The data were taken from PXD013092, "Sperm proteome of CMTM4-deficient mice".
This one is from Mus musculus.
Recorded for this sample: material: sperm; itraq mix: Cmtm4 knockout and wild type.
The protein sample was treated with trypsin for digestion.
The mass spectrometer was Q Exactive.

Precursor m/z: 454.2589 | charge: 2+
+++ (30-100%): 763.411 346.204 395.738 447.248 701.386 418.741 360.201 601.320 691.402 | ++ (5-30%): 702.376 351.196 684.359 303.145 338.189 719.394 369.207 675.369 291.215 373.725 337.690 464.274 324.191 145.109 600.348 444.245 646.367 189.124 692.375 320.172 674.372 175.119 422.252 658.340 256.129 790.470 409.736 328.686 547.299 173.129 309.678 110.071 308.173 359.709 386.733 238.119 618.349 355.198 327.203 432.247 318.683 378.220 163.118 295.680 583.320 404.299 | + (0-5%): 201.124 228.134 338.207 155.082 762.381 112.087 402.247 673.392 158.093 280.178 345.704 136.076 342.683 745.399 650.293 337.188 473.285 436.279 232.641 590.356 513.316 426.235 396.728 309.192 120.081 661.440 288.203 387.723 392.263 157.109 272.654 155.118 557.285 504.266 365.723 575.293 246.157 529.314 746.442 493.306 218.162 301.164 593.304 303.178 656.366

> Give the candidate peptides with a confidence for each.
(itraq4)-YRPGTVA
Assignment confidence: fairly confident
Alternative assignments: n/a

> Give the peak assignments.
  447.25 b(2)-NH3
  701.39 b(5)-H2O
  360.20 b(5) 2+
  601.32 b(4)-NH3
  691.40 a(5)
  702.38 b(5)-NH3
  351.20 b(5)-H2O 2+
  719.39 b(5)
  464.27 b(2)
  145.11 whole tag
  600.35 y(6)
  444.25 y(5)
  189.12 y(2)
  256.13 internal PGT
  409.74 b(6) 2+
  309.68 b(4) 2+
  308.17 b(1)
  238.12 internal PGT-H2O
  618.35 b(4)
  355.20 internal PGTV
  583.32 y(6)-NH3
  112.09 imm(R-NH3)
  280.18 a(1)
  136.08 imm(Y)
  436.28 a(2)
  590.36 a(4)
  426.24 y(5)-H2O
  301.16 b(4)-NH3 2+

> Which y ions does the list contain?
y2, y5 and y6.

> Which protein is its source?
Histone H3.3 (H3-3a, P84244), residues 42 to 48 (other genes whose proteins hold it: 8).